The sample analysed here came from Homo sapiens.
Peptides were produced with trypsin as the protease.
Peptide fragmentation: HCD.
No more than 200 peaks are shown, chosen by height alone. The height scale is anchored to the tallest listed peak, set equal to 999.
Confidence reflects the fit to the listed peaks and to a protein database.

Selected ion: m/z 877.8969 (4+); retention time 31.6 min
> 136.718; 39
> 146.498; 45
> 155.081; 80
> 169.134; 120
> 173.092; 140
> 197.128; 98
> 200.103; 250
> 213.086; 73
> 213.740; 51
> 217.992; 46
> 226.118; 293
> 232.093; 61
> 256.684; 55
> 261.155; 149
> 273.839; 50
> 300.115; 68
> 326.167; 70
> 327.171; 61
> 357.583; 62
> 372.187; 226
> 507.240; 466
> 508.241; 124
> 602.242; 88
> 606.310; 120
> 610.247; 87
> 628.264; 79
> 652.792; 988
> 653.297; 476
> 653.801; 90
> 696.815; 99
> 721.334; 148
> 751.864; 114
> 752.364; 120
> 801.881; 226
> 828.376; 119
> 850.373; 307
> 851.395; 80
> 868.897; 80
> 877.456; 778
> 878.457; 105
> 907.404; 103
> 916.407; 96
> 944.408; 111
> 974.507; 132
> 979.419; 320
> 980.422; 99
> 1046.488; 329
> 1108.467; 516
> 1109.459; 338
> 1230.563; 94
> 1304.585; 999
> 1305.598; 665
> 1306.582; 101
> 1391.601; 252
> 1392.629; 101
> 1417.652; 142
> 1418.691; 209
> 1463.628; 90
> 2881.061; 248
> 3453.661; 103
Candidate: [Acetyl]-ATAQPPAPLSPDSGSPSPDSGSASPVEEEDVGSSEK
Assignment confidence: weak, 60%
Marked peaks: y(12)+ 1304.585 | y(12)++ 652.792 | y(12)+ isotope 1305.598 | y(10)+ 1108.467 | y(12)++ isotope 653.297 | y(5)+ 507.240 | y(9)+ 979.419 | y(8)+ 850.373 | QP internal 226.118 | y(13)+ 1391.601 | AQ internal 200.103 | y(7)+ 721.334 | y(3)-H2O++ 173.092 | y(5)+ isotope 508.241 | y(6)+ 606.310 | PV-CO internal 169.134 | y(19)-H2O++ 944.408 | y(9)+ isotope 980.422 | PV internal 197.128 | y(12)++ 2nd isotope 653.801 | PD internal 213.086 | PVE internal 326.167 | SGS internal 232.093